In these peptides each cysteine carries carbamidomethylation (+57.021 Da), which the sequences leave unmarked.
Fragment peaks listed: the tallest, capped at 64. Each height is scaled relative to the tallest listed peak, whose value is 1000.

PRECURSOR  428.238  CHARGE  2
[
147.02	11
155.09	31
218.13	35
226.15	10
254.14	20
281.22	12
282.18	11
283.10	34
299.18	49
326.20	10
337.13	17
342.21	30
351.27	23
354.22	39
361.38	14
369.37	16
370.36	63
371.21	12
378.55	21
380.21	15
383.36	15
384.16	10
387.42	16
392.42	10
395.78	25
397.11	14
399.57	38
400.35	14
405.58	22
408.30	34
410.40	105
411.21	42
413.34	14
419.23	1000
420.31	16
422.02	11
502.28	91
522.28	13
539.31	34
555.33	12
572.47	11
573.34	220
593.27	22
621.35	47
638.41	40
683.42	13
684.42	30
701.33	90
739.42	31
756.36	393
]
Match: GPQAANVAK, probability 0.99
Modifications: none | Molecular formula: C36H62N12O12 | Calculated monoisotopic mass: 854.4610 Da | Intensity explained: 62% | Backbone bonds with an ion: 5 of 8 | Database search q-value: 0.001 | Protein: Cold shock protein B (cspB, A0A165G3L6) | Order not fixed by the main ion series: G1-P2, A5-N6, A8-K9
Annotated peaks:
b2	155.09
y2	218.13
b3	283.10
y3-H2O	299.18
y7++	351.27
b4	354.22
b5-NH3	408.30
parent-H2O++	419.23
y5	502.28
b6	539.31
y6	573.34
b7-NH3	621.35
b7	638.41
y7-NH3	684.42
y7	701.33

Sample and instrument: Sample organism: Bacillus subtilis subsp. subtilis str. 168. The sample: strain: 168 trp+; material: cells; extract: trypsin digest; method: LTQ Orbitrap Elite, CID. Proteolysis was carried out with trypsin. Precursor fragmentation: CID. Expect fragment mass errors of up to 0.5 m/z.